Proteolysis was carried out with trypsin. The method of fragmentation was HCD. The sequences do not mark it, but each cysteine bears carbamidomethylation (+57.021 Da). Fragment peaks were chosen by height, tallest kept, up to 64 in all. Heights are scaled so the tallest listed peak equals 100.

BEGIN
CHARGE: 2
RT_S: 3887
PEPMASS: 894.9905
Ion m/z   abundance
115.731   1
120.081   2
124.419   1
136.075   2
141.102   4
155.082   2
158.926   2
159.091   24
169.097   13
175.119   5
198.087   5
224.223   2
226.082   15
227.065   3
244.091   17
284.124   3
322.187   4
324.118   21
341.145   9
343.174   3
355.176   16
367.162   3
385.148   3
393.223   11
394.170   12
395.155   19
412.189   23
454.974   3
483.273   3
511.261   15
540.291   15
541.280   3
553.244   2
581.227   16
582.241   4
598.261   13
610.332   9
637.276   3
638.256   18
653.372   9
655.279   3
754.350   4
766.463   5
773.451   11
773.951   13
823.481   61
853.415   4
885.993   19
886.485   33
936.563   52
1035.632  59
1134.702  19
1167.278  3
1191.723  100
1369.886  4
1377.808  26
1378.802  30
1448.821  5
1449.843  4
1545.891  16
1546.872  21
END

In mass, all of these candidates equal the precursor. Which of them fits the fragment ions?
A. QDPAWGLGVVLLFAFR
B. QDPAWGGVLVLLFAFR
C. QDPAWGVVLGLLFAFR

Option C, QDPAWGVVLGLLFAFR. Count the b and y ions that match: 17 for A, 17 for B and 21 for C.

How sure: near certain, 99%
Marked peaks:
- 120.081: F immonium
- 141.102: internal PA-CO
- 159.091: W immonium
- 169.097: internal PA
- 175.119: y(1)
- 226.082: b(2)-H2O
- 227.065: b(2)-NH3
- 244.091: b(2)
- 284.124: internal DPA
- 322.187: y(2)
- 324.118: b(3)-NH3
- 341.145: b(3)
- 343.174: internal WGV
- 355.176: internal PAW
- 393.223: y(3)
- 394.170: b(4)-H2O
- 395.155: b(4)-NH3
- 540.291: y(4)
- 581.227: b(5)-NH3
- 598.261: b(5)
- 610.332: internal PAWGVV
- 637.276: b(6)-H2O
- 638.256: b(6)-NH3
- 653.372: y(5)
- 655.279: b(6)
- 754.350: b(7)
- 766.463: y(6)
- 773.451: y(14)++
- 773.951: y(14)++ M+1
- 823.481: y(7)
- 853.415: b(8)
- 885.993: precursor-H2O++
- 886.485: precursor-NH3++
- 936.563: y(8)
- 1035.632: y(9)
- 1134.702: y(10)
- 1191.723: y(11)
- 1377.808: y(12)
- 1378.802: y(12) M+1
- 1448.821: y(13)
- 1545.891: y(14)